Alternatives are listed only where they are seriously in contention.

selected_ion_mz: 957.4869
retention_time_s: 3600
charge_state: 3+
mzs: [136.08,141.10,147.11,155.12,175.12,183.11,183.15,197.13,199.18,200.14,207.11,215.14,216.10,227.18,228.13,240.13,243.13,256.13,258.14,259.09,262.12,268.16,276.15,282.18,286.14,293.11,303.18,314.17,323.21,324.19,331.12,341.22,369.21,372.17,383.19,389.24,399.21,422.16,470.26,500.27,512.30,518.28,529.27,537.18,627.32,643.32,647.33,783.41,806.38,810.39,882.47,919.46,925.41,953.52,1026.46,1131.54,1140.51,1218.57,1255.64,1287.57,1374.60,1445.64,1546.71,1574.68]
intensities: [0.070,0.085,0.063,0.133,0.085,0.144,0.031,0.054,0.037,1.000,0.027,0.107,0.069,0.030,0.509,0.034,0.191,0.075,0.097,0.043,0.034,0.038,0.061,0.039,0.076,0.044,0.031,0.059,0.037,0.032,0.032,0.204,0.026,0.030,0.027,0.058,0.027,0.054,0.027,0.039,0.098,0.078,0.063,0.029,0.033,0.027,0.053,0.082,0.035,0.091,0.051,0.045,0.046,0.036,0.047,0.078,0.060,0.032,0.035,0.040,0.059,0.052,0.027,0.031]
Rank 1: GDLLSASYYHAINPLSNTAVGVDISHR
Match probability: 0.90
Error: +1.0 ppm
Intensity explained: 14%
Backbone bonds with an ion: 9 of 26
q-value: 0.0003
Measured neutral mass: 2869.439 Da
Assignments: immonium Y at 136.08, y(1) at 175.12, a(3) at 258.14, b(3) at 286.14, y(3) at 399.21, y(4) at 512.30, y(5) at 627.32, y(7) at 783.41, y(8) at 882.47, y(9) at 953.52, y(12) at 1255.64
Probably co-isolated: NILEASFNTDYEEIEK, charge 2, m/z 957.95; its peaks: y(1) at 147.11, b(2) at 228.13, y(2) at 276.15, b(3) at 341.22, y(3) at 389.24, b(4) at 470.26, y(4) at 518.28, y(5) at 647.33, y(6) at 810.39, y(7) at 925.41, y(8) at 1026.46, y(9) at 1140.51, y(10) at 1287.57, y(11) at 1374.60, y(12) at 1445.64, y(13) at 1574.68

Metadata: The proteins were cleaved with trypsin. The peptide ions were fragmented by HCD.